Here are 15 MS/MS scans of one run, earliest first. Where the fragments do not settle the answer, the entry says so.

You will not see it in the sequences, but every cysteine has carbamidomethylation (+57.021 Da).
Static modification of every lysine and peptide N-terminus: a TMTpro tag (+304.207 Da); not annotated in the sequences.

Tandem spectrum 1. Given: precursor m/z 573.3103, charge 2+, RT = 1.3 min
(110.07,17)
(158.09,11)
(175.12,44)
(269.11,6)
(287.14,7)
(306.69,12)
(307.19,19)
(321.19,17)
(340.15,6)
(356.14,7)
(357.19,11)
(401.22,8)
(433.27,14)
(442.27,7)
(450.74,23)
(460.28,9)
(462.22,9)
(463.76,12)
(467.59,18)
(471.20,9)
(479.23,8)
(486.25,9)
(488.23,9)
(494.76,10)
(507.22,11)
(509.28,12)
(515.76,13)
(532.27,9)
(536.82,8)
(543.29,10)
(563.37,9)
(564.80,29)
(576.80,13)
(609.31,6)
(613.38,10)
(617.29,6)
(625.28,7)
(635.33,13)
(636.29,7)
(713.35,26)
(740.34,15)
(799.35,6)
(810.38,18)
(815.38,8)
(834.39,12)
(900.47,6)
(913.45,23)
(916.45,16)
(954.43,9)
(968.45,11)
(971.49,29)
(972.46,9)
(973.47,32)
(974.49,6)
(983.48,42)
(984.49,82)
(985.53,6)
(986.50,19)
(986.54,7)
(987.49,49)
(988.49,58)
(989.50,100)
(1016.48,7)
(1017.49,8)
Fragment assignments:
110.07	H immonium
158.09	y(1)-NH3
175.12	y(1)
433.27	b(1)
450.74	b(5) 2+
486.25	b(6) 2+
488.23	y(4)-NH3
564.80	parent-NH3 2+
613.38	a(3)
625.28	y(5)-NH3
713.35	y(6)
900.47	b(5)
Proposed sequence: QAHMQAR, 75%

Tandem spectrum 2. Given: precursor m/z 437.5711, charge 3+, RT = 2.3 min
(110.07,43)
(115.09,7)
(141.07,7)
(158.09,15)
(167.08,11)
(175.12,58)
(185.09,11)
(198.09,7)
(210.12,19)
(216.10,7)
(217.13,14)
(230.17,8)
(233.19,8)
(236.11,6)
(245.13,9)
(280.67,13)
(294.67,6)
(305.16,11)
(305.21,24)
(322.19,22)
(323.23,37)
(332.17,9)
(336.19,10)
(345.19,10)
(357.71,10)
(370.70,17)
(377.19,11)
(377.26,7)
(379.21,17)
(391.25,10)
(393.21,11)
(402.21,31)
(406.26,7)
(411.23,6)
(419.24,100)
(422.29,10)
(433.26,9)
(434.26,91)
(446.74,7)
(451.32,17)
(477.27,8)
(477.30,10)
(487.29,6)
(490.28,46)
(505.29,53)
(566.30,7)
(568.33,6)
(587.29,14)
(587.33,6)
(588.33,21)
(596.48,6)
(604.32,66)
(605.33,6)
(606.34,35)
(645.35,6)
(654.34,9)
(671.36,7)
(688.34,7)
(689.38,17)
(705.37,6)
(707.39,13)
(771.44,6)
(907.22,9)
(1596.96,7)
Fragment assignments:
158.09	y(1)-NH3
175.12	y(1)
198.09	internal TN-H2O
210.12	y(3) 2+
216.10	internal TN
217.13	internal PF-CO
245.13	internal PF
305.16	y(2)-NH3
305.21	intact tag
322.19	y(2)
402.21	y(3)-NH3
406.26	a(1)
419.24	y(3)
434.26	b(1)
477.30	a(2)
487.29	b(2)-H2O
490.28	y(4)
505.29	b(2)
587.29	y(5)-NH3
588.33	b(3)-H2O
604.32	y(5)
606.34	b(3)
688.34	y(6)-NH3
689.38	b(4)-H2O
705.37	y(6)
707.39	b(4)
Proposed sequence: EATTNAPFR, 99%
Mass error: -2.8 ppm
Species: Homo sapiens

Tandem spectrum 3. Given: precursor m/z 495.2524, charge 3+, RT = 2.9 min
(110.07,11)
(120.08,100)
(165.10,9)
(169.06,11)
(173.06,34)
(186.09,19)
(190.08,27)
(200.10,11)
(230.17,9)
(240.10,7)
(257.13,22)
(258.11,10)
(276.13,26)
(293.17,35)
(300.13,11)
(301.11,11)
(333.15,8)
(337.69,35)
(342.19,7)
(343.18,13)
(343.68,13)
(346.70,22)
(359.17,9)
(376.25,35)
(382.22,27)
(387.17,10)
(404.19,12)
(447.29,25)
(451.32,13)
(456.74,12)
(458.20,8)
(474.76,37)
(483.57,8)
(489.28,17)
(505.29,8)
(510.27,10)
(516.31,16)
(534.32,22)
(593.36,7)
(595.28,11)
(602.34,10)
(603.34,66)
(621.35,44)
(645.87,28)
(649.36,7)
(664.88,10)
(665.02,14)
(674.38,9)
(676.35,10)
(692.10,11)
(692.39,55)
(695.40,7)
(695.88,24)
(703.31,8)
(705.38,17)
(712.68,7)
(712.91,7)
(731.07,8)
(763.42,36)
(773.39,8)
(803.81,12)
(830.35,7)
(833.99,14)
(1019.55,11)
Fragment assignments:
120.08	F immonium
173.06	y(2)-NH3
186.09	internal QG
190.08	y(2)
200.10	internal AQ
257.13	internal AQG
276.13	internal FQ
300.13	y(3)-H2O
301.11	y(3)-NH3
333.15	internal FQG
376.25	b(1)
404.19	internal QGAF
447.29	b(2)
516.31	b(3)-H2O
534.32	b(3)
593.36	a(4)
603.34	b(4)-H2O
621.35	b(4)
674.38	b(5)-H2O
692.39	b(5)
763.42	b(6)
1019.55	b(9)
Proposed sequence: AASSAAQGAFQGN, 99%
Mass error: -2.3 ppm
Species: Homo sapiens

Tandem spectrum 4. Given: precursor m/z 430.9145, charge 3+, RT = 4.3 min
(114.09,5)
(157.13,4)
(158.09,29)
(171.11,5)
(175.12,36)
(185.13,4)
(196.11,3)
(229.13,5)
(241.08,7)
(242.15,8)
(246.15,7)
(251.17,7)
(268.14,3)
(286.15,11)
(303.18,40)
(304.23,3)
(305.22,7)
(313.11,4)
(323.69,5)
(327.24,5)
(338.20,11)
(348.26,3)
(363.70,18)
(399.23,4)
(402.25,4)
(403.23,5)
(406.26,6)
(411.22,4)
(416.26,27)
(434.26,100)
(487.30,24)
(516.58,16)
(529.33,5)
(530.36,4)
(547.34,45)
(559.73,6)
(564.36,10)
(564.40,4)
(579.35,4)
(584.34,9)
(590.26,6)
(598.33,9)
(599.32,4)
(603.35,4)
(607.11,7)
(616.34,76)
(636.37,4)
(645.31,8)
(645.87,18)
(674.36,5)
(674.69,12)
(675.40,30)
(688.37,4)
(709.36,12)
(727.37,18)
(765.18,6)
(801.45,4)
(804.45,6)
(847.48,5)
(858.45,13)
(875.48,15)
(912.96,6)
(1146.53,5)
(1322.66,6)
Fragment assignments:
157.13	internal AL-CO
158.09	y(1)-NH3
171.11	internal LG
175.12	y(1)
185.13	internal AL
229.13	y(2)-NH3
242.15	internal LQ
246.15	y(2)
286.15	y(3)-NH3
303.18	y(3)
305.22	intact tag
363.70	y(7)-H2O 2+
399.23	y(4)-NH3
406.26	a(1)
416.26	y(4)
434.26	b(1)
487.30	y(5)
529.33	b(2)-H2O
547.34	b(2)
598.33	y(6)-H2O
599.32	y(6)-NH3
616.34	y(6)
645.87	parent 2+
675.40	b(3)
727.37	y(7)-NH3
804.45	b(4)
847.48	a(5)
858.45	b(5)-NH3
875.48	b(5)
Proposed sequence: ELQEALGAR, 99%
Mass error: -3.7 ppm
Species: Homo sapiens

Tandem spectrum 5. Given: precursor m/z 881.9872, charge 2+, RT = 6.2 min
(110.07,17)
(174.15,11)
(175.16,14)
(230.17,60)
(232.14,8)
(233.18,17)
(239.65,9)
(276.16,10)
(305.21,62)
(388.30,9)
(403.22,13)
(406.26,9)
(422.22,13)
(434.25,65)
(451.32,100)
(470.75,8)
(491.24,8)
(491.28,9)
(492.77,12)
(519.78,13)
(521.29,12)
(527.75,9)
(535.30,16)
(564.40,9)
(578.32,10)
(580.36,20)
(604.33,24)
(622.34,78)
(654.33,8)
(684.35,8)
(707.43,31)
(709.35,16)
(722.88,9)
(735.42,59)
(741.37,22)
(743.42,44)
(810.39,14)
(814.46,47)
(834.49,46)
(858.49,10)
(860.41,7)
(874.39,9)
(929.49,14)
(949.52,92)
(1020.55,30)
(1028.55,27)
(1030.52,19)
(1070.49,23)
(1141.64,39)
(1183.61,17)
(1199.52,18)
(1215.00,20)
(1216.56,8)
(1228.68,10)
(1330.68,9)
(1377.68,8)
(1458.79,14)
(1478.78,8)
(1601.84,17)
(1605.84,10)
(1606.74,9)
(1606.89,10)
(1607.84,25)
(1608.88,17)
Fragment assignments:
305.21	intact tag
406.26	a(1)
434.25	b(1)
451.32	y(1)
535.30	b(2)
580.36	y(2)
604.33	b(3)-H2O
622.34	b(3)
735.42	b(4)
743.42	y(3)
814.46	y(4)
834.49	b(5)
929.49	y(5)
949.52	b(6)
1020.55	b(7)
1028.55	y(6)
1141.64	y(7)
1183.61	b(8)
1228.68	y(8)
Proposed sequence: ETSLVDAYEK, 99%
Mass error: -2.7 ppm
Species: Homo sapiens

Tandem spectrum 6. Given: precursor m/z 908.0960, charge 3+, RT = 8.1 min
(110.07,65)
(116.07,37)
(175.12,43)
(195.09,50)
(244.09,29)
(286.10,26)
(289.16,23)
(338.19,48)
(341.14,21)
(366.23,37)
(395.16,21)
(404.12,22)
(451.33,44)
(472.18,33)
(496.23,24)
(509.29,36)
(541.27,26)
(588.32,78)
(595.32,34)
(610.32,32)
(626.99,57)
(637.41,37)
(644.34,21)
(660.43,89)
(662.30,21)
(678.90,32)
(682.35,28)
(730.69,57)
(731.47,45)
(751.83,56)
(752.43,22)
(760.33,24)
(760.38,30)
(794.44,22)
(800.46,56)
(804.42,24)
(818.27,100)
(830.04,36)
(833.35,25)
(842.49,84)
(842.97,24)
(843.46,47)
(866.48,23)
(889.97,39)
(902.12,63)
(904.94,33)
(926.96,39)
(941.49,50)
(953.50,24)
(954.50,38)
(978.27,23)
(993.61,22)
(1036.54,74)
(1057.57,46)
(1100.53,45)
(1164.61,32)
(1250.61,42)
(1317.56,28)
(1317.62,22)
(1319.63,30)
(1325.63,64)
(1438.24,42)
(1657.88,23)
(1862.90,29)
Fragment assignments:
175.12	y(1)
338.19	y(2)
660.43	b(3)
731.47	b(4)
751.83	y(12) 2+
752.43	y(6)
842.49	b(5)-H2O
866.48	y(7)
953.50	y(8)
1036.54	y(9)-CH4SO
1100.53	y(9)
1317.62	b(9)-NH3
Proposed sequence: LIEAEDNMNCQM(ox)SNITVTYR, 75%; else LIEAEDNM(ox)NCQMSNITVTYR, 15%
Species: Homo sapiens

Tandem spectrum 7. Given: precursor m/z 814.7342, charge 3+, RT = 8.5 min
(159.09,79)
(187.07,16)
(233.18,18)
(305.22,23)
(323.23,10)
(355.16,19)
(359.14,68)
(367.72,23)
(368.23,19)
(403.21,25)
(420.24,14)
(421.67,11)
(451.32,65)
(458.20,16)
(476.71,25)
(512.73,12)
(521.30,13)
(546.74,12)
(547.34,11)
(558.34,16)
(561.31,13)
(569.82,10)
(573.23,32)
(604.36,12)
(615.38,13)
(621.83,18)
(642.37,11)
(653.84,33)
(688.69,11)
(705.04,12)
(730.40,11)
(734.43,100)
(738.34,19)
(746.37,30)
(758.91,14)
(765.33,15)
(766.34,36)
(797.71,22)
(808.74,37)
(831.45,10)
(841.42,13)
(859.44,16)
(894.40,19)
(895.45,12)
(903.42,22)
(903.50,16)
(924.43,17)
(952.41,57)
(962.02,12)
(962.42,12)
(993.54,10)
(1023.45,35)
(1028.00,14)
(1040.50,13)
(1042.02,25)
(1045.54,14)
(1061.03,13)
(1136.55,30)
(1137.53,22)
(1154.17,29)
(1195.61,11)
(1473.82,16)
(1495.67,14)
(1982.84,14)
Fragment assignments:
159.09	W immonium
359.14	internal PGGM(ox)
367.72	y(4) 2+
420.24	b(1)
451.32	y(1)
458.20	internal PGGM(ox)V
573.23	internal PGGM(ox)VD
621.83	y(10)-CH4SO 2+
653.84	y(10) 2+
734.43	y(4)
738.34	a(4)
766.34	b(4)
808.74	parent-H2O 3+
831.45	y(5)-H2O
952.41	b(5)
1023.45	b(6)
1136.55	b(7)
Proposed sequence: DCGEWAIPGGM(ox)VDPGEK, 90%
Mass error: -1.8 ppm
Species: Homo sapiens

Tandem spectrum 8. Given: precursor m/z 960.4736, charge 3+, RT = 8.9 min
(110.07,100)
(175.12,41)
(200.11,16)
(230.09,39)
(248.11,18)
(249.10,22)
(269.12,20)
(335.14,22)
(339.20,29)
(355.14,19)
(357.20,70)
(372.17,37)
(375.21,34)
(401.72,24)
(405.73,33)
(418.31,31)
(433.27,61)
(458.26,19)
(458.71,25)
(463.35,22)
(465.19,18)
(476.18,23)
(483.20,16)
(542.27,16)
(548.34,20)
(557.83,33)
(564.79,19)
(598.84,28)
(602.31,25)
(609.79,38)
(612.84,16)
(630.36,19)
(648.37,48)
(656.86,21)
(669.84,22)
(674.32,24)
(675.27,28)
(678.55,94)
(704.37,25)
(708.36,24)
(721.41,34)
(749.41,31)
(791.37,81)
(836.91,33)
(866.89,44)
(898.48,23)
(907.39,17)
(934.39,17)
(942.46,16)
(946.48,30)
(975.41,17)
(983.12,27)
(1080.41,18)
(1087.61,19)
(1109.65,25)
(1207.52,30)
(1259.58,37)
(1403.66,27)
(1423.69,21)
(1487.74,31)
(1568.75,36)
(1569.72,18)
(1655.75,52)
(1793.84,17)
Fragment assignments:
110.07	H immonium
175.12	y(1)
339.20	internal PIQ
372.17	internal HSF
433.27	b(2)
612.84	b(9) 2+
630.36	b(4)-H2O
648.37	b(4)
675.27	y(5)-NH3
721.41	a(5)
749.41	b(5)
791.37	y(6)
975.41	y(8)-H2O
1087.61	b(8)
1207.52	y(10)
1259.58	y(22) 2+
1403.66	y(12)-H2O
1568.75	y(13)
1655.75	y(14)
Proposed sequence: GAQSTPIQHSFLTDVSDVQEMER, 90%
Mass error: -3.5 ppm
Species: Homo sapiens

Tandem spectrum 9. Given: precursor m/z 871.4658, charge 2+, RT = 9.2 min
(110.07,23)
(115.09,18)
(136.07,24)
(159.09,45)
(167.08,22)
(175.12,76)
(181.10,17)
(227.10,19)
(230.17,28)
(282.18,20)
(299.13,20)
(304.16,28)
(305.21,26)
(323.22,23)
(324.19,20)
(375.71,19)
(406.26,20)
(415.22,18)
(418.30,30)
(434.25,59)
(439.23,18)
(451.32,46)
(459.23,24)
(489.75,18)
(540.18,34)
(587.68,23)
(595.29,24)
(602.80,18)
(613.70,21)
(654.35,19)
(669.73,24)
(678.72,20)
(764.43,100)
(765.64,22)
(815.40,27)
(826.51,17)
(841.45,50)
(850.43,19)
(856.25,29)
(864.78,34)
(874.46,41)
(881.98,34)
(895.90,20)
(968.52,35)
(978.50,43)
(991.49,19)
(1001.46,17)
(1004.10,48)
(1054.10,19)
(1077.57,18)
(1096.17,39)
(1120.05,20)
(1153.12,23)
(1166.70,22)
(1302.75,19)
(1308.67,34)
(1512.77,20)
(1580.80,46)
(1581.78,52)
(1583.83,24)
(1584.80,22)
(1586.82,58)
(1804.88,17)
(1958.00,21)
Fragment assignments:
175.12	y(1)
304.16	y(2)
305.21	intact tag
406.26	a(1)
415.22	internal SLDV
434.25	b(1)
764.43	y(6)
978.50	b(6)
1077.57	b(7)
1308.67	y(11)
Proposed sequence: ETQSLDVIFTER, 90%
Mass error: -2.8 ppm
Species: Homo sapiens

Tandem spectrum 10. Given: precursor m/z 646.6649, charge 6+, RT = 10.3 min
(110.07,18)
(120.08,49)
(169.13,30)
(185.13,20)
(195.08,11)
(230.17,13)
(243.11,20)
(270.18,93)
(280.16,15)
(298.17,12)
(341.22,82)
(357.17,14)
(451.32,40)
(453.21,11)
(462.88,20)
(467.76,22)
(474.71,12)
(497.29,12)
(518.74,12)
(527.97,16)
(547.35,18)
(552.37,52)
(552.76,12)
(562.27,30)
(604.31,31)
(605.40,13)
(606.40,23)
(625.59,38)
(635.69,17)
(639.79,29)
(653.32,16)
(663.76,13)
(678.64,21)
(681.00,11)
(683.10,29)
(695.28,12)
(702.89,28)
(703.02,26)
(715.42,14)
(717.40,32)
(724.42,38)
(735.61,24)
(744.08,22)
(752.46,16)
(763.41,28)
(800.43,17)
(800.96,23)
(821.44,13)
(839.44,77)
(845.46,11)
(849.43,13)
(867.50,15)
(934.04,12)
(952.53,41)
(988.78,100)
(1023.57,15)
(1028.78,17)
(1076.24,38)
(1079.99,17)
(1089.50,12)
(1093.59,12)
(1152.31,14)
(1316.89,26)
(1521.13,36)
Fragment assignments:
110.07	H immonium
120.08	F immonium
451.32	y(1)
547.35	b(2)
605.40	y(3)
702.89	y(10) 2+
752.46	y(4)
763.41	b(4)
800.96	y(12) 2+
867.50	y(5)
1079.99	b(17)-NH3 2+
1093.59	y(18) 2+
Proposed sequence: LESEETM(ox)VLEAHDAQGDVPVTVTVHDFPGK, 90%
Mass error: -3.5 ppm
Species: Homo sapiens

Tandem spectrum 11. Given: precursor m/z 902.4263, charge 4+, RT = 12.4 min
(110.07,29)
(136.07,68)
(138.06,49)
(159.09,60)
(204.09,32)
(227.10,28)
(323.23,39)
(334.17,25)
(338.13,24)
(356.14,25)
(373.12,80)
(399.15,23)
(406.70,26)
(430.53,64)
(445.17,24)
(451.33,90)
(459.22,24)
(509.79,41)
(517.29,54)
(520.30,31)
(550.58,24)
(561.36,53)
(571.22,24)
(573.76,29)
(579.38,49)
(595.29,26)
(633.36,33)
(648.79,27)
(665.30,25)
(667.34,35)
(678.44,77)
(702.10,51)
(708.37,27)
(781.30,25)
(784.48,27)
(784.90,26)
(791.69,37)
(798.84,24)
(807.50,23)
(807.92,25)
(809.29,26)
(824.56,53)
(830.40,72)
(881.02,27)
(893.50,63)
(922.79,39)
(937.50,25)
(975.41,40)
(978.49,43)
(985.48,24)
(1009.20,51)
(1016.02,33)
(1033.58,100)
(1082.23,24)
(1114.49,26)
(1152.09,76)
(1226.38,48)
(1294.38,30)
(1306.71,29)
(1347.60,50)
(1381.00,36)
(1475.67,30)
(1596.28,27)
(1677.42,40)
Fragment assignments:
136.07	Y immonium
159.09	W immonium
338.13	internal PEE-H2O
356.14	internal PEE
373.12	internal PDC
451.33	y(1)
517.29	y(6) 2+
520.30	b(2)
561.36	y(2)-H2O
579.38	y(2)
667.34	b(3)
678.44	y(3)
807.50	y(4)
809.29	internal PDCYSW
830.40	b(4)
1033.58	y(6)
1306.71	y(8)
1347.60	b(9)-CH4SO
Proposed sequence: SQM(ox)YSTDYDQILPDCYSWPEEVQK, 90%
Mass error: -1.8 ppm
Species: Homo sapiens

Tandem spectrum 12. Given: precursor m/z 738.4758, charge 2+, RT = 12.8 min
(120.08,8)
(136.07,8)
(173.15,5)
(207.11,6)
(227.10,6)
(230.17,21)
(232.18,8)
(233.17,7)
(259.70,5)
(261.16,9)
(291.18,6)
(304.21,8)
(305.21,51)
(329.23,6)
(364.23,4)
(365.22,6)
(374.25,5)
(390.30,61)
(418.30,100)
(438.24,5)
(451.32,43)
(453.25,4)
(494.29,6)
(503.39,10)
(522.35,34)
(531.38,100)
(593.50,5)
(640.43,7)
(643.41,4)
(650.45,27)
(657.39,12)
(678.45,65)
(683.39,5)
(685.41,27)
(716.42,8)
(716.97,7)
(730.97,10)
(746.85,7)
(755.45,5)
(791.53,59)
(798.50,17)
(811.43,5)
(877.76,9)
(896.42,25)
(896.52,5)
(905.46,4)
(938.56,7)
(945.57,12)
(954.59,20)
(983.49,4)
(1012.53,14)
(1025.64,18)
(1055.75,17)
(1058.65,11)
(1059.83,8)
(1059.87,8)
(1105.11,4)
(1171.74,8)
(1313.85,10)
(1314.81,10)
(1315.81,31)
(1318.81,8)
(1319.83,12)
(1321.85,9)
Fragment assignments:
120.08	F immonium
136.07	Y immonium
305.21	intact tag
390.30	a(1)
418.30	b(1)
451.32	y(1)
503.39	a(2)
522.35	y(2)
531.38	b(2)
650.45	a(3)
678.45	b(3)
685.41	y(3)
791.53	b(4)
798.50	y(4)
945.57	y(5)
954.59	b(5)
1025.64	b(6)
1058.65	y(6)
Proposed sequence: ILFIYAK, 99%
Mass error: -2.6 ppm
Species: Homo sapiens

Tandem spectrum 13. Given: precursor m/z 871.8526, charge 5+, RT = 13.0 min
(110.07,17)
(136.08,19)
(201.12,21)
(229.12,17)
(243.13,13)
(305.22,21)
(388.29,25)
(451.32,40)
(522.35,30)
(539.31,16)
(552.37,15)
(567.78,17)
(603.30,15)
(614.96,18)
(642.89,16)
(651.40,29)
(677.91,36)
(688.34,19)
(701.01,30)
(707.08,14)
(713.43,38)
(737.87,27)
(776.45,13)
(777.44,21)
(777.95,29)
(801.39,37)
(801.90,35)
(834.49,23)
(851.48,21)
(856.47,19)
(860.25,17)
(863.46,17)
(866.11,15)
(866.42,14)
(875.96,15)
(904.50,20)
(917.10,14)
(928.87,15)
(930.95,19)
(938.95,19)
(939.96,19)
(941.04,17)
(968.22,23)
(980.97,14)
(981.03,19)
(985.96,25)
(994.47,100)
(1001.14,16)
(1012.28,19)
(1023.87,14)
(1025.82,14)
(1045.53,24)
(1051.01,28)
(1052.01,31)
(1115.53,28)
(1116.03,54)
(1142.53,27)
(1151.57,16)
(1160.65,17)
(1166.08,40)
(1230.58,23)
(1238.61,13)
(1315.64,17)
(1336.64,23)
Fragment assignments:
110.07	H immonium
136.08	Y immonium
305.22	intact tag
451.32	y(1)
522.35	y(2)
539.31	b(2)
651.40	y(3)
677.91	y(7) 2+
713.43	y(8) 2+
777.95	y(9) 2+
801.39	b(11) 2+
834.49	y(10) 2+
851.48	y(5)
941.04	y(12)-NH3 2+
985.96	b(14)-NH3 2+
994.47	b(14) 2+
1051.01	b(15) 2+
1115.53	b(16) 2+
1116.03	b(16) 2+ M+1
Proposed sequence: SFPSYYTSHVQEEQIEVEETIEAAKAEEAK, 90%
Mass error: -1.1 ppm
Species: Homo sapiens

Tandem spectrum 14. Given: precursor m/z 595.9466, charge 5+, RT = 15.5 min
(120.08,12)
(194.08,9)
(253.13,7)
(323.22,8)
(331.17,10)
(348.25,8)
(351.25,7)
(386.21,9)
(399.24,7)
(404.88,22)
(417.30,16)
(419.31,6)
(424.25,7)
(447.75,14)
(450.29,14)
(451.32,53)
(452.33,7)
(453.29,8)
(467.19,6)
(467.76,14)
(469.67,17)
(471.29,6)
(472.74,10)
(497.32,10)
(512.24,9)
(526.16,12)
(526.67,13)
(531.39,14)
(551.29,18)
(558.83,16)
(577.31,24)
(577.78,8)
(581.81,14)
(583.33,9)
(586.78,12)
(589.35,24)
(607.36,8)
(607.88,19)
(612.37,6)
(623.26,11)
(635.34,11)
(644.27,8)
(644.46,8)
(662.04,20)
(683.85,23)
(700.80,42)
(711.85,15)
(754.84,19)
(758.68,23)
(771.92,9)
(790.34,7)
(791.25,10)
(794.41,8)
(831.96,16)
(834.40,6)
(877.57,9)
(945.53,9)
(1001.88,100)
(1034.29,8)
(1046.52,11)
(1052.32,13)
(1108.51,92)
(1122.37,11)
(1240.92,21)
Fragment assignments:
120.08	F immonium
451.32	y(1)
531.39	b(2)
589.35	y(8)-NH3 2+
644.46	b(3)
Proposed sequence: IILGGFSQGGALSLYTALTTQQK, 60%

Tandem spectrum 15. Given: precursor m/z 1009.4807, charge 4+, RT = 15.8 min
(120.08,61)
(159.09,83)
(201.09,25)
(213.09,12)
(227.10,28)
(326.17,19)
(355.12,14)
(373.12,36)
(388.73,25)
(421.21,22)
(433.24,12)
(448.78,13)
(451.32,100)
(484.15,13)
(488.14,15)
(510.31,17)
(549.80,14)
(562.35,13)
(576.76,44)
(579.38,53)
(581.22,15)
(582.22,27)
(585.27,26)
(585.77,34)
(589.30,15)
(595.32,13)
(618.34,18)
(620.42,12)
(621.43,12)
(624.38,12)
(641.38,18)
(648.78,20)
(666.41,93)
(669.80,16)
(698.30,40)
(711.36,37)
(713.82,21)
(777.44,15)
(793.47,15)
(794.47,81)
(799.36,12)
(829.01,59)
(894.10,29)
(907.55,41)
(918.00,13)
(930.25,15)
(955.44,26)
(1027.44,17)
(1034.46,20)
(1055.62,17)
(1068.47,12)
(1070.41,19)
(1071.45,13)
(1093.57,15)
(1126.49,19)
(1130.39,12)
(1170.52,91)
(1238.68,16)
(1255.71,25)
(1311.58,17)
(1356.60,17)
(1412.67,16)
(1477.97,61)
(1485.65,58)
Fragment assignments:
120.08	F immonium
159.09	W immonium
201.09	internal AE
213.09	internal PD
227.10	internal EP
326.17	internal PDL
373.12	internal DCP
388.73	y(4)-H2O 2+
451.32	y(1)
488.14	internal DCPD
562.35	y(2)-NH3
579.38	y(2)
666.41	y(3)
698.30	internal PEENLD
711.36	b(4)
777.44	y(4)-NH3
794.47	y(4)
907.55	y(5)
918.00	y(13)-H2O 2+
955.44	b(6)
1170.52	b(8)
1356.60	b(9)
1485.65	b(10)
Proposed sequence: GFSDEDNTWEPEENLDCPDLIAEFLQSQK, 90%
Mass error: -2.2 ppm
Species: Homo sapiens

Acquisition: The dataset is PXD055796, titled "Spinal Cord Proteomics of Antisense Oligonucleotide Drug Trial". In terms of species, the sample is from Homo sapiens. Recorded for this sample: run type: fraction series; material: spinal cord tissue; extract: high-pH reversed-phase peptide fraction; fraction: 60. Cleaved with trypsin. Data were collected with HCD fragmentation on Orbitrap Astral.